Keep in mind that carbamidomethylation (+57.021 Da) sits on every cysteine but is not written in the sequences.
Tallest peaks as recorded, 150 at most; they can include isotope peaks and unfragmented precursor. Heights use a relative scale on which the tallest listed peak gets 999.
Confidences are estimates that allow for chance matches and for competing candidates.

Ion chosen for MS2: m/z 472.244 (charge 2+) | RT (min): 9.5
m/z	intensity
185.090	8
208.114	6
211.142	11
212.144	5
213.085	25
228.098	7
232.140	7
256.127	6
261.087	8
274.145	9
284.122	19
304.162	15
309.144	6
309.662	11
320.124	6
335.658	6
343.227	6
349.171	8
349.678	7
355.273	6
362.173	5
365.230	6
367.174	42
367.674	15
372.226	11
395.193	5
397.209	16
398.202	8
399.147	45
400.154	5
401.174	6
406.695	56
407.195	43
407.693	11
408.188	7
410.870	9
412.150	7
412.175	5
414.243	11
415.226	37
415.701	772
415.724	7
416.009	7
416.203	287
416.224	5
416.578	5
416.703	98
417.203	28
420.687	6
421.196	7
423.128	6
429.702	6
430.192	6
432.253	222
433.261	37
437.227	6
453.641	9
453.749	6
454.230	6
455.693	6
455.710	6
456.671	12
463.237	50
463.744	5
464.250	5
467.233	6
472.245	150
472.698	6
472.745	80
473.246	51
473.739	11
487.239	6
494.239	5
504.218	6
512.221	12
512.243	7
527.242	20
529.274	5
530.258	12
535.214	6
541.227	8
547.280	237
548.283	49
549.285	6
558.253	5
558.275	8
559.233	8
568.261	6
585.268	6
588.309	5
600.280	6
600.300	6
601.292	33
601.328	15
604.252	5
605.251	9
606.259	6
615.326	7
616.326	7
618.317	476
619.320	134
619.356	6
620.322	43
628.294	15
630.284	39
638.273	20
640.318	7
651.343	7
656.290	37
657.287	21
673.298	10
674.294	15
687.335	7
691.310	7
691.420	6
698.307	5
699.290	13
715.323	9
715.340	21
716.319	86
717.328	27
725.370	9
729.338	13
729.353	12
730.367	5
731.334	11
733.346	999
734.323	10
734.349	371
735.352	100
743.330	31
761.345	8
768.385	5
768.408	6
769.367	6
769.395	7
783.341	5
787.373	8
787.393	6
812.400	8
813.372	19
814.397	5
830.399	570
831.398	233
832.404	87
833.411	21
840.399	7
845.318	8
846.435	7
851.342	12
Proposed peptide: LPDADKER
Posterior probability: 0.99
Share of listed intensity explained: 87%
Organism: Homo sapiens
Cleavage: one end was not made by the enzyme
Residues the ladder does not order: none
Annotation:
* 185.090 = int PD-CO
* 211.142 = b2+
* 213.085 = int PD
* 274.145 = y4++
* 284.122 = int PDA
* 304.162 = y2+
* 309.662 = y5++
* 367.174 = y6++
* 367.674 = y6++ isotope
* 397.209 = b4+
* 399.147 = int PDAD
* 400.154 = int PDAD isotope
* 406.695 = y7-H2O++
* 407.195 = y7-H2O++ isotope
* 414.243 = y3-H2O+
* 415.226 = y3-NH3+
* 415.701 = y7++
* 416.203 = y7++ isotope
* 416.703 = y7++ 2nd isotope
* 417.203 = y7++ 3rd isotope
* 430.192 = int DADK
* 432.253 = y3+
* 433.261 = y3+ isotope
* 463.237 = prec-H2O++
* 472.245 = prec++
* 472.745 = prec++ isotope
* 473.246 = prec++ 2nd isotope
* 527.242 = int PDADK
* 529.274 = y4-H2O+
* 530.258 = y4-NH3+
* 547.280 = y4+
* 548.283 = y4+ isotope
* 549.285 = y4+ 2nd isotope
* 600.300 = y5-H2O+
* 601.292 = y5-NH3+
* 618.317 = y5+
* 619.320 = y5+ isotope
* 620.322 = y5+ 2nd isotope
* 640.318 = b6+
* 715.340 = y6-H2O+
* 716.319 = y6-NH3+
* 717.328 = y6-NH3+ isotope
* 733.346 = y6+
* 734.349 = y6+ isotope
* 735.352 = y6+ 2nd isotope
* 769.367 = b7+
* 813.372 = y7-NH3+
* 830.399 = y7+
* 831.398 = y7+ isotope
* 832.404 = y7+ 2nd isotope
* 833.411 = y7+ 3rd isotope

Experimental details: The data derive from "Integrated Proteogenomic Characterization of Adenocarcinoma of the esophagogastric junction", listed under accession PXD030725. The sample was taken from Homo sapiens. Recorded for this sample: material: esophagogastric junction tissue. Protease used: trypsin. The peptides were measured on autoflex.